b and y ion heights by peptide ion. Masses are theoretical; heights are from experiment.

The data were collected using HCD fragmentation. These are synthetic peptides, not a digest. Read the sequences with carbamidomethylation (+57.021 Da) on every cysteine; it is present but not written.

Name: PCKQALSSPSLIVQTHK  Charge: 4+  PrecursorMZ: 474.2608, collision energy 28
147.113	30	y1
258.091	7	b2
284.172	11	y2
293.144	4	b5(2+)
306.677	15	y5(2+)
349.686	9	b6(2+)
363.219	14	y6(2+)
385.219	19	y3
386.186	8	b3
419.761	6	y7(2+)
436.718	12	b8(2+)
511.803	40	y9(2+)
513.278	47	y4
528.761	48	b10(2+)
555.319	8	y10(2+)
585.303	60	b11(2+)
598.835	31	y11(2+)
599.661	6	y16(3+)
612.346	100	y5
641.845	9	b12(2+)
698.365	8	b6
725.430	33	y6

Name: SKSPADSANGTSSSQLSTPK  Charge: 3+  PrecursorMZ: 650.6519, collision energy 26
147.113	8	y1
216.134	52	b2
244.166	60	y2
303.166	21	b3
345.213	38	y3
424.230	7	y8(2+)
429.701	5	b9(2+)
432.245	30	y4
458.212	18	b10(2+)
467.746	11	y9(2+)
471.256	4	b5
508.736	21	b11(2+)
518.269	9	y10(2+)
545.329	33	y5
546.780	3	y11(2+)
552.252	4	b12(2+)
586.283	23	b6
595.768	4	b13(2+)
603.802	3	y12(2+)
639.320	51	y13(2+)
744.352	27	b8
759.855	9	b16(2+)
760.420	45	y7
803.371	7	b17(2+)
824.395	12	y17(2+)
847.452	73	y8
858.395	17	b9
867.911	12	y18(2+)
915.417	16	b10
934.484	100	y9
1016.464	16	b11
1035.532	19	y10
1092.553	19	y11
1103.496	3	b12
1206.596	7	y12

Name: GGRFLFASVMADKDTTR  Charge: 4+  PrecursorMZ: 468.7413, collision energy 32
175.119	11	y1
209.614	1	b4(2+)
266.156	3	b5(2+)
271.151	9	b3
276.167	3	y2
310.672	7	y5(2+)
313.152	1	y8(3+)
339.690	3	b6(2+)
346.175	1	y9(3+)
368.185	11	y6(2+)
375.208	2	b7(2+)
377.214	21	y3
403.704	31	y7(2+)
418.220	16	b4
418.724	1	b8(2+)
469.224	100	y8(2+)
492.241	20	y4
518.758	26	y9(2+)
531.304	46	b5
562.274	62	y10(2+)
597.793	43	y11(2+)
605.645	1	y16(3+)
620.336	18	y5
671.327	8	y12(2+)
678.372	22	b6
735.363	22	y6
749.409	7	b7
806.400	33	y7
836.441	5	b8
935.510	1	b9
937.441	23	y8
1036.509	2	y9
1123.541	2	y10

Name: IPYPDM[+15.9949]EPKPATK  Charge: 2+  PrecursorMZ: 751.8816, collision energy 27
147.113	2	y1
211.144	26	b2
248.160	7	y2
374.207	27	b3
416.250	31	y4
565.282	52	y10(2+)
586.287	10	b5
628.305	7	b11(2+)
641.398	18	y6
646.813	53	y11(2+)
678.829	6	b12(2+)
695.340	100	y12(2+)
733.323	2	b6
770.441	2	y7
862.365	14	b7
917.476	9	y8
1032.503	4	y9
1087.513	19	b9
1129.556	54	y10
1255.603	2	b11
1292.619	20	y11

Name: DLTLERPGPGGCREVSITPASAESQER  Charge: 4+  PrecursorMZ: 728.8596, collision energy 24
175.119	1	y1
229.118	1	b2
304.162	1	y2
330.166	1	b3
403.686	1	y7(2+)
487.731	4	y9(2+)
519.252	1	y4
538.254	1	y10(2+)
547.285	1	b11(2+)
646.995	1	b18(3+)
648.295	2	y5
679.346	1	b19(3+)
705.351	1	b13(2+)
719.332	2	y6
728.394	100	b6
729.015	6	y21(3+)
806.364	2	y7
819.407	1	b15(2+)
824.063	1	y23(3+)
830.418	1	y15(2+)
861.758	1	y24(3+)
862.923	1	b16(2+)
877.401	1	y8
895.440	1	y25(3+)
919.465	1	b17(2+)
969.989	5	b18(2+)
974.454	2	y9
1054.034	1	b20(2+)

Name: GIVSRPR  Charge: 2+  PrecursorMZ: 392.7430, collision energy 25
171.113	79	b2
175.119	43	y1
258.156	19	y4(2+)
270.181	10	b3
272.172	56	y2
307.690	78	y5(2+)
364.232	20	y6(2+)
513.314	44	b5
515.305	85	y4
610.367	19	b6
614.373	100	y5

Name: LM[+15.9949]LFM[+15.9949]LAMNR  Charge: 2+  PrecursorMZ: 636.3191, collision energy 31
175.119	16	y1
261.127	82	b2
289.162	12	y2
374.211	28	b3
420.202	23	y3
449.717	7	y7(2+)
491.239	37	y4
506.259	4	y8(2+)
521.279	6	b4
579.777	13	y9(2+)
604.324	69	y5
668.315	3	b5
751.359	44	y6
898.427	68	y7
983.476	2	b8
1011.511	100	y8
1158.547	4	y9

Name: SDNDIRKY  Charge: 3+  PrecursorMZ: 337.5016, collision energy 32
182.081	50	y1
203.066	17	b2
290.184	47	y4(2+)
310.176	24	y2
347.698	10	y5(2+)
462.233	7	y7(2+)
466.277	62	y3
579.361	100	y4
694.388	69	y5

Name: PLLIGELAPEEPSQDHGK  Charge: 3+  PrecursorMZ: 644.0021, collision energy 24
147.113	3	y1
204.134	3	y2
211.144	31	b2
324.228	25	b3
384.685	31	y7(2+)
437.312	14	b4
449.207	5	y8(2+)
456.220	4	y4
562.254	100	y10(2+)
597.773	11	y11(2+)
623.376	23	b6
654.315	6	y12(2+)
671.311	4	y6
736.460	22	b7
747.347	26	y14(2+)
768.363	47	y7
803.889	24	y15(2+)
807.497	38	b8
860.431	34	y16(2+)
897.406	10	y8
916.973	10	y17(2+)
1026.449	6	y9
1033.593	5	b10
1123.501	38	y10
1162.635	3	b11
1194.539	4	y11

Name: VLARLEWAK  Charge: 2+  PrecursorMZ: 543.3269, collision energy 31
147.113	81	y1
213.160	13	b2
218.150	38	y2
404.229	25	y3
434.756	8	b7(2+)
437.251	4	y7(2+)
440.298	8	b4
470.274	4	b8(2+)
493.793	18	y8(2+)
533.272	3	y4
682.425	73	b6
802.457	4	y6
868.504	60	b7
873.494	44	y7
939.541	100	b8
986.578	18	y8

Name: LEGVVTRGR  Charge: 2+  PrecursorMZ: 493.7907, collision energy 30
175.119	8	y1
232.140	6	y2
243.134	24	b2
294.682	4	y5(2+)
300.155	14	b3
344.217	4	y6(2+)
372.727	100	y7(2+)
388.242	1	y3
399.224	5	b4
437.249	21	y8(2+)
489.289	7	y4
588.358	16	y5
744.448	20	y7
755.441	1	b7
812.462	5	b8
873.490	5	y8

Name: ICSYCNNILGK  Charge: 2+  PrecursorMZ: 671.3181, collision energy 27
147.113	10	y1
204.134	33	y2
274.122	44	b2
317.218	19	y3
361.154	9	b3
430.302	3	y4
491.245	3	y8(2+)
544.345	2	y5
614.776	35	y10(2+)
818.419	28	y7
912.334	4	b7
981.482	23	y8
1025.418	5	b8
1068.514	100	y9
1228.545	18	y10

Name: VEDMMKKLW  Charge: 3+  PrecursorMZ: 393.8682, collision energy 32
205.097	100	y1
229.118	9	b2
318.181	36	y2
344.145	15	b3
418.730	24	y6(2+)
446.276	45	y3
476.243	23	y7(2+)
540.764	15	y8(2+)
574.371	54	y4
705.412	27	y5